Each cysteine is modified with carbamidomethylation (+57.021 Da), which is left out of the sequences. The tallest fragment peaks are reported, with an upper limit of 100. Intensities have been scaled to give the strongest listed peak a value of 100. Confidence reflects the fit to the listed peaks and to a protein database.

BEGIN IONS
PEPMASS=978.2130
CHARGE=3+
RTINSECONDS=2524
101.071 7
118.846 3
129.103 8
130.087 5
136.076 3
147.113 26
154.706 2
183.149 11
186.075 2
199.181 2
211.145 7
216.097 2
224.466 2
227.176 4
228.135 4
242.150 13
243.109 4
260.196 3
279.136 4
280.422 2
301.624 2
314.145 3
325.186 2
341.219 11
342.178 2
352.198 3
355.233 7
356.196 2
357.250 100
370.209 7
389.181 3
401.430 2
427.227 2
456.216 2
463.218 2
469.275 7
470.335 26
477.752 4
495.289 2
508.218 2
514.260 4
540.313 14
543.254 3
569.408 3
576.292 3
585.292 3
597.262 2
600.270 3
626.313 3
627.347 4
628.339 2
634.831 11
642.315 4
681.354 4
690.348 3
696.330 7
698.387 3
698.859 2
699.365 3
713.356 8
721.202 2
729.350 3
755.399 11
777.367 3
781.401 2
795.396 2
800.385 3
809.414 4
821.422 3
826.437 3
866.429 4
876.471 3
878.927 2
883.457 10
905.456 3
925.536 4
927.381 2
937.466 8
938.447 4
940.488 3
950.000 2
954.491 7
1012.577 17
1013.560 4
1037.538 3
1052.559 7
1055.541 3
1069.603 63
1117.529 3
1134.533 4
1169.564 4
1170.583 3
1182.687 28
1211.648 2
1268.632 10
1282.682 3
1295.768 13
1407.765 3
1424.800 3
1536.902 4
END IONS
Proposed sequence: LLNQASANAATNVQLQLLGSNNQVLPIK
Certainty: secure, 99%
Precursor error: +1.0 ppm
Explained intensity: 70%
Bond coverage: 20 of 27
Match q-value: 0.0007
Stretches of unproven order: N8-A9, N12-Q14, L15-Q16, N21-Q23
Fragment annotation:
mz,ion
101.07,imm Q
129.10,y_1-H2O+
130.09,y_1-NH3+
147.11,y_1+
183.15,internal LP-CO
199.18,a_2+
211.15,internal LP
216.10,internal TN
227.18,b_2+
228.14,internal LN
242.15,internal QL
243.11,internal NQ
260.20,y_2+
314.15,internal NQA
341.22,b_3+
342.18,internal NVQ
355.23,internal LQL
356.20,internal LNQ
357.25,y_3+
370.21,internal QLQ
427.23,internal LNQA
469.28,b_4+
470.34,y_4+
540.31,b_5+
569.41,y_5+
627.35,b_6+
681.35,b_7-NH3+
698.39,b_7+
795.40,b_8-NH3+
866.43,b_9-NH3+
883.46,b_9+
925.54,y_8+
937.47,b_10-NH3+
954.49,b_10+
1012.58,y_9+
1037.54,b_11-H2O+
1052.56,y_10-NH3+
1055.54,b_11+
1069.60,y_10+
1182.69,y_11+
1295.77,y_12+
1536.90,y_14+

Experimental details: The peptides come from proteins digested with trypsin. The peptide ions were fragmented by HCD; the mass spectrometer was Q Exactive.